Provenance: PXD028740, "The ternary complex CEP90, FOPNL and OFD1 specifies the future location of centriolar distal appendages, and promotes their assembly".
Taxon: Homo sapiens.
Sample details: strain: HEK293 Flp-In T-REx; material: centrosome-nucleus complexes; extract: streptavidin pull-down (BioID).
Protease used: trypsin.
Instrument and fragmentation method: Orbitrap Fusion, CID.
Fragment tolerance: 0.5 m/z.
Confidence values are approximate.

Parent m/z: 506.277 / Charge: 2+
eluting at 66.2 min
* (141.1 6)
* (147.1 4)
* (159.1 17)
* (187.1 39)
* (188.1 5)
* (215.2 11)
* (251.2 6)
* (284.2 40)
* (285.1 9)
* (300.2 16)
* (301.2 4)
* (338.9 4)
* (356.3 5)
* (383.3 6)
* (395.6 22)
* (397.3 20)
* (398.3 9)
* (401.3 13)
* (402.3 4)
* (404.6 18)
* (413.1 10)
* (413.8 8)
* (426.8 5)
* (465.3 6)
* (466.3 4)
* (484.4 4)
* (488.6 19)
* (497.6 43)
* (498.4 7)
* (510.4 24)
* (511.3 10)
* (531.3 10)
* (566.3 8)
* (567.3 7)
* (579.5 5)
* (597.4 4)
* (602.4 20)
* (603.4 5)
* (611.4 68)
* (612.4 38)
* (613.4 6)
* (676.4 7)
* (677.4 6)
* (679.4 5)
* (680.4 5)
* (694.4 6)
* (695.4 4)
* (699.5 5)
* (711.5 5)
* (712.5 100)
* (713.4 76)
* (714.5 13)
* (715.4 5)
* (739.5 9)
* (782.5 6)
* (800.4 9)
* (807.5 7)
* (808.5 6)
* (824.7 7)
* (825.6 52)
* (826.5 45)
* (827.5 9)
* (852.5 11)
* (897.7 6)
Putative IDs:
* GELTTLIHQ (0.99)
Backbone bonds with an ion: 7 of 8; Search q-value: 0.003; Taxon: Homo sapiens
Fragment annotation:
* (141.1 6) (?)
* (147.1 4) (y1)
* (159.1 17) (a2)
* (187.1 39) (b2)
* (188.1 5) (?)
* (215.2 11) (?)
* (251.2 6) (?)
* (284.2 40) (y2)
* (285.1 9) (?)
* (300.2 16) (b3)
* (301.2 4) (?)
* (338.9 4) (?)
* (356.3 5) (?)
* (383.3 6) (b4-H2O)
* (395.6 22) (?)
* (397.3 20) (y3)
* (398.3 9) (?)
* (401.3 13) (b4)
* (402.3 4) (b4 M+1)
* (404.6 18) (?)
* (413.1 10) (?)
* (413.8 8) (?)
* (426.8 5) (?)
* (465.3 6) (?)
* (466.3 4) (?)
* (484.4 4) (b5-H2O)
* (488.6 19) (?)
* (497.6 43) (precursor-H2O++)
* (498.4 7) (?)
* (510.4 24) (y4)
* (511.3 10) (y4 M+1)
* (531.3 10) (?)
* (566.3 8) (?)
* (567.3 7) (?)
* (579.5 5) (?)
* (597.4 4) (b6-H2O)
* (602.4 20) (?)
* (603.4 5) (?)
* (611.4 68) (y5)
* (612.4 38) (?)
* (613.4 6) (?)
* (676.4 7) (?)
* (677.4 6) (?)
* (679.4 5) (?)
* (680.4 5) (?)
* (694.4 6) (y6-H2O)
* (695.4 4) (?)
* (699.5 5) (?)
* (711.5 5) (?)
* (712.5 100) (y6)
* (713.4 76) (?)
* (714.5 13) (?)
* (715.4 5) (?)
* (739.5 9) (?)
* (782.5 6) (?)
* (800.4 9) (?)
* (807.5 7) (y7-H2O)
* (808.5 6) (?)
* (824.7 7) (?)
* (825.6 52) (y7)
* (826.5 45) (?)
* (827.5 9) (?)
* (852.5 11) (?)
* (897.7 6) (?)